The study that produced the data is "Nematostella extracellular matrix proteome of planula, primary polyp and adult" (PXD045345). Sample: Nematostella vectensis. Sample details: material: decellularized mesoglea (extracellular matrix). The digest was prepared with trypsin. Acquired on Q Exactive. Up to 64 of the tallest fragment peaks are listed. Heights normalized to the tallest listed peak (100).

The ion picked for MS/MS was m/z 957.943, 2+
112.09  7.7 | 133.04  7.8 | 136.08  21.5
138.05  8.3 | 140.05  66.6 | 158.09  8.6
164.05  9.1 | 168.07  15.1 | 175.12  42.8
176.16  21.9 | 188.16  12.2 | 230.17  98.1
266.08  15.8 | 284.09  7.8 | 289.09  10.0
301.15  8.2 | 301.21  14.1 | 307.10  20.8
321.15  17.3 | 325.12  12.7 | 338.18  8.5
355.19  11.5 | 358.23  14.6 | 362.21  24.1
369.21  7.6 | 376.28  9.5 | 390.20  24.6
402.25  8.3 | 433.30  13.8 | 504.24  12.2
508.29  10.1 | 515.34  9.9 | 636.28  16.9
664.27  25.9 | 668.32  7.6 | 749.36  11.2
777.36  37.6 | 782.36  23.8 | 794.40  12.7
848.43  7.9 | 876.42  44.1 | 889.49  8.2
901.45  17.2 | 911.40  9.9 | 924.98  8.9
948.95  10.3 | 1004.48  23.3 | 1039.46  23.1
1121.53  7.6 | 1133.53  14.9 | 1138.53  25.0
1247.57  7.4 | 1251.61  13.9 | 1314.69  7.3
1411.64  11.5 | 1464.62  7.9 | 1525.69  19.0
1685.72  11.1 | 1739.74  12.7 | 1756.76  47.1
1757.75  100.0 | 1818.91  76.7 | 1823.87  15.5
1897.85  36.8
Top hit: [TMT6plex]-C[Carbamidomethyl]NC[Carbamidomethyl]LVQENC[Carbamidomethyl]GIYR
Probability correct: 99%
Formula: C75[13C]4H128N23[15N]O25S3
Matched intensity: 49%
Bond coverage: 12 of 12
Precursor neutral mass: 1913.871 Da
Residues the ladder does not order: none
Peak assignments:
imm R-NH3	112.09
imm C(cam)	133.04
imm Y	136.08
y1-NH3+	158.09
y1+	175.12
whole tag	230.17
y2-NH3+	321.15
y2+	338.18
a1+	362.21
b1+	390.20
b2+	504.24
y4+	508.29
a3+	636.28
b3+	664.27
y5+	668.32
a4+	749.36
b4+	777.36
y6+	782.36
a5+	848.43
b5+	876.42
y7+	911.40
precursor-H2O++	948.95
b6+	1004.48
y8+	1039.46
b7+	1133.53
y9+	1138.53
b8+	1247.57
y10+	1251.61
y11+	1411.64
b10+	1464.62
y12+	1525.69